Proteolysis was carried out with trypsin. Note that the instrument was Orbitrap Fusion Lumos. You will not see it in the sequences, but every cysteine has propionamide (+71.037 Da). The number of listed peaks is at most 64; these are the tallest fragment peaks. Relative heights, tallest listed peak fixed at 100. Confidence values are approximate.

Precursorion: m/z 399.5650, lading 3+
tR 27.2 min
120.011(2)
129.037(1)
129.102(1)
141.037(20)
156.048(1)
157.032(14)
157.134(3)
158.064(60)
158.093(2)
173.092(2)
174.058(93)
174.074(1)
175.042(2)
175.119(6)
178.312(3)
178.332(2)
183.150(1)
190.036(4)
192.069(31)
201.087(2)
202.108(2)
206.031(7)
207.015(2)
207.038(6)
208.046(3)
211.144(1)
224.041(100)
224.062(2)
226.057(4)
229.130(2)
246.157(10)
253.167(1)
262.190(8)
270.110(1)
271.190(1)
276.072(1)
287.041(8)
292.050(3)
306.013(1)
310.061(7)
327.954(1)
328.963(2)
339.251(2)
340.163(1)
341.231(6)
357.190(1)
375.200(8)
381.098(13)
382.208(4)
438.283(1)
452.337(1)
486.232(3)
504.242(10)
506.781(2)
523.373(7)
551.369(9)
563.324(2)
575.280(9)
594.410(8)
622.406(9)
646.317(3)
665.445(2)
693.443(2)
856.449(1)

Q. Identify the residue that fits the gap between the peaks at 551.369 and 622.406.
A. A difference of 71.037 is observed; it matches alanine (A), residue mass 71.037.

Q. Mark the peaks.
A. 175.12 = y1 +R | 246.16 = y2 +A | 375.20 = y3 +E | 504.24 = y4 +E | 575.28 = y5 +A | 646.32 = y6 +A | 856.45 = y8 +PL | 506.78 = y9++ +R | 563.32 = y10++ +L | 341.23 = b3 +ALR | 438.28 = b4 +P | 551.37 = b5 +L | 622.41 = b6 +A | 693.44 = b7 +A | 158.09 = y1-NH3 | 229.13 = y2-NH3 | 357.19 = y3-H2O | 486.23 = y4-H2O | 157.13 = a2 | 523.37 = a5 | 594.41 = a6 | 665.45 = a7

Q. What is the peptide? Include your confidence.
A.
1. ALRPLAAEEAR, probability 99%

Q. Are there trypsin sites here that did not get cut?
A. No missed sites.